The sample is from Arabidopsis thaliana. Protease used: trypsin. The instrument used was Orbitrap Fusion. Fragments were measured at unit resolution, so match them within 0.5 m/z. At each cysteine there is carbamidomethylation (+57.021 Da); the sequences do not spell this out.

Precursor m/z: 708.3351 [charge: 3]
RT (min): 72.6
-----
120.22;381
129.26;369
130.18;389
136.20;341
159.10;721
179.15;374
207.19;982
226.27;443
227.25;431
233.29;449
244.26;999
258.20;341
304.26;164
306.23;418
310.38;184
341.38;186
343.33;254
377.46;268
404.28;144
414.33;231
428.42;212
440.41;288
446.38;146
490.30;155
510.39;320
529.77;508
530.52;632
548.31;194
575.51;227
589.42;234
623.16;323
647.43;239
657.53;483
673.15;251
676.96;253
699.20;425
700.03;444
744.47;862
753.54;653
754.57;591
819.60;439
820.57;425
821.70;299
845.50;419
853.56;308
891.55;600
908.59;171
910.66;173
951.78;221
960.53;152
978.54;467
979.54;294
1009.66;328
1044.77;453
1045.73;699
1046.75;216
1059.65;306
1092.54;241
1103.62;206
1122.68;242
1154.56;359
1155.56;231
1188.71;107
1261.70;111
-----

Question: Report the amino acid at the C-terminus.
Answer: Lysine, i.e. K.

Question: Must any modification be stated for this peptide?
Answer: Yes, it has oxidation on M5.

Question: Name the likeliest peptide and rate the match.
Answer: VWGVM[Oxidation]GAQWNSFSGCPVPK, 99%

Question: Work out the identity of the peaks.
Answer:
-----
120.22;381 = F immonium
129.26;369 = y1-H2O
130.18;389 = unassigned
136.20;341 = unassigned
159.10;721 = W immonium
179.15;374 = unassigned
207.19;982 = unassigned
226.27;443 = y2-H2O
227.25;431 = unassigned
233.29;449 = unassigned
244.26;999 = y2
258.20;341 = a2
304.26;164 = unassigned
306.23;418 = unassigned
310.38;184 = unassigned
341.38;186 = unassigned
343.33;254 = y3
377.46;268 = unassigned
404.28;144 = unassigned
414.33;231 = a4
428.42;212 = unassigned
440.41;288 = y4
446.38;146 = y8(2+)
490.30;155 = unassigned
510.39;320 = unassigned
529.77;508 = unassigned
530.52;632 = unassigned
548.31;194 = unassigned
575.51;227 = unassigned
589.42;234 = b5
623.16;323 = unassigned
647.43;239 = unassigned
657.53;483 = y6
673.15;251 = unassigned
676.96;253 = unassigned
699.20;425 = unassigned
700.03;444 = unassigned
744.47;862 = y7
753.54;653 = b14-H2O(2+)
754.57;591 = unassigned
819.60;439 = unassigned
820.57;425 = unassigned
821.70;299 = unassigned
845.50;419 = b8
853.56;308 = unassigned
891.55;600 = y8
908.59;171 = unassigned
910.66;173 = y17-H2O(2+)
951.78;221 = unassigned
960.53;152 = y9-H2O
978.54;467 = y9
979.54;294 = y9 M+1
1009.66;328 = unassigned
1044.77;453 = unassigned
1045.73;699 = unassigned
1046.75;216 = unassigned
1059.65;306 = unassigned
1092.54;241 = y10
1103.62;206 = unassigned
1122.68;242 = unassigned
1154.56;359 = unassigned
1155.56;231 = unassigned
1188.71;107 = unassigned
1261.70;111 = y11-NH3
-----

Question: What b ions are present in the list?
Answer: b5 and b8.

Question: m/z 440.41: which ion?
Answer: m/z 440.41 represents y4, namely the last 4 residues (PVPK), charge 1+.

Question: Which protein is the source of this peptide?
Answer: Cellulose synthase (AT9943_LOCUS21233, A0A7G2FHE6), residues 241 to 259 (shared; other genes: 2).

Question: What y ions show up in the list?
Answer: y2, y3, y4, y6, y7, y8, y9 and y10.